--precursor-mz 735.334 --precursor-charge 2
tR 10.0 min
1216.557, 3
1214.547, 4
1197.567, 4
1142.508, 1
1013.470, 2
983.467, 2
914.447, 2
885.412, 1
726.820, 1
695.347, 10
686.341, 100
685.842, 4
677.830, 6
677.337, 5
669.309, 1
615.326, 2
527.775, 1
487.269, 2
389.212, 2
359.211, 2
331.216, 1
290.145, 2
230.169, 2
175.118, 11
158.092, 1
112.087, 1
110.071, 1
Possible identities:
1. [TMT6plex]-EQQANNS[Phospho]VDR (prob. 0.99)
Matched intensity: 79% | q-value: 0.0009 | From protein: AT hook-containing transcription factor 1 (ahctf1, A0A8N7T6T7) | Organism: Danio rerio | Measured neutral mass: 1468.653 Da
Peak assignments: 686.341 is precursor-H3PO4 2+; 175.118 is y1; 1197.567 is b9-H3PO4; 230.169 is tag ion; 359.211 is b1; 1013.470 is y9-H3PO4; 487.269 is b2; 389.212 is y3; 615.326 is b3; 983.467 is b7-H3PO4; 914.447 is b6; 290.145 is y2; 112.087 is Imm-R-NH3; 885.412 is y8-H3PO4; 331.216 is a1; 726.820 is precursor-NH3 2+; 158.092 is y1-NH3

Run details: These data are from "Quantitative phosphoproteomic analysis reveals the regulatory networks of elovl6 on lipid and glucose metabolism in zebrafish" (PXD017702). The sample is from Danio rerio. The sample: material: liver; extract: IMAC phosphopeptide enrichment; tmt mix: wild type and elovl6 knockout livers. Enzyme used for proteolysis: trypsin. Mass spectrometer Q Exactive Plus, fragmentation HCD.